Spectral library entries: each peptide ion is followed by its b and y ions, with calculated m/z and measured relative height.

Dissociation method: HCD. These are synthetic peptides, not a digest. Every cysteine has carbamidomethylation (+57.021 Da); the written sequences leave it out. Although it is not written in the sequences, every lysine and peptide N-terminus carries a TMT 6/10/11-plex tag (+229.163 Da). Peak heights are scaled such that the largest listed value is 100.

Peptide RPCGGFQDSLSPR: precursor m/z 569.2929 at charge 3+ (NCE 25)
m_z=574.279 | rel=100 | id=b8++
m_z=559.320 | rel=56 | id=y5
m_z=717.854 | rel=24 | id=b11++
m_z=674.347 | rel=23 | id=y6
m_z=516.766 | rel=9 | id=b7++
m_z=617.795 | rel=9 | id=b9++
m_z=802.405 | rel=6 | id=y7
m_z=175.119 | rel=5 | id=y1
m_z=272.172 | rel=5 | id=y2
m_z=359.204 | rel=5 | id=y3
m_z=452.737 | rel=4 | id=b6++
m_z=193.639 | rel=3 | id=b1++
m_z=472.288 | rel=3 | id=y4
m_z=660.804 | rel=3 | id=y12++
m_z=766.380 | rel=3 | id=b12++
m_z=350.692 | rel=2 | id=b4++
m_z=379.202 | rel=2 | id=b5++
m_z=386.271 | rel=2 | id=b1
m_z=401.706 | rel=2 | id=y7++
m_z=322.181 | rel=1 | id=b3++
m_z=475.241 | rel=1 | id=y8++

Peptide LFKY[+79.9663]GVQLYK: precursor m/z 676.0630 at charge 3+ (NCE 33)
m_z=687.883 | rel=100 | id=b7++
m_z=623.854 | rel=88 | id=b6++
m_z=539.339 | rel=64 | id=y2
m_z=744.425 | rel=48 | id=b8++
m_z=343.254 | rel=47 | id=b1
m_z=652.423 | rel=46 | id=y3
m_z=842.467 | rel=43 | id=y9++
m_z=780.482 | rel=40 | id=y4
m_z=376.276 | rel=34 | id=y1
m_z=574.320 | rel=30 | id=b5++
m_z=768.933 | rel=22 | id=y8++
m_z=545.809 | rel=17 | id=b4++
m_z=825.957 | rel=16 | id=b9++
m_z=490.323 | rel=15 | id=b2
m_z=424.294 | rel=12 | id=b3++
m_z=879.550 | rel=5 | id=y5
m_z=1246.700 | rel=3 | id=b6
m_z=270.173 | rel=2 | id=y2++
m_z=390.744 | rel=2 | id=y4++

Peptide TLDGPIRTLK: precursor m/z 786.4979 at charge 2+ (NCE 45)
m_z=559.329 | rel=100 | id=b3
m_z=1013.667 | rel=89 | id=y7
m_z=507.337 | rel=61 | id=y7++
m_z=331.218 | rel=56 | id=b1
m_z=376.276 | rel=56 | id=y1
m_z=590.407 | rel=40 | id=y3
m_z=616.350 | rel=29 | id=b4
m_z=489.360 | rel=26 | id=y2
m_z=444.302 | rel=19 | id=b2
m_z=826.487 | rel=11 | id=b6
m_z=713.403 | rel=10 | id=b5
m_z=1241.778 | rel=5 | id=y9
m_z=746.509 | rel=4 | id=y4
m_z=982.588 | rel=4 | id=b7
m_z=1128.694 | rel=4 | id=y8
m_z=478.826 | rel=3 | id=y6++
m_z=491.798 | rel=3 | id=b7++
m_z=542.322 | rel=3 | id=b8++
m_z=956.645 | rel=3 | id=y6
m_z=1083.636 | rel=2 | id=b8
m_z=1196.720 | rel=2 | id=b9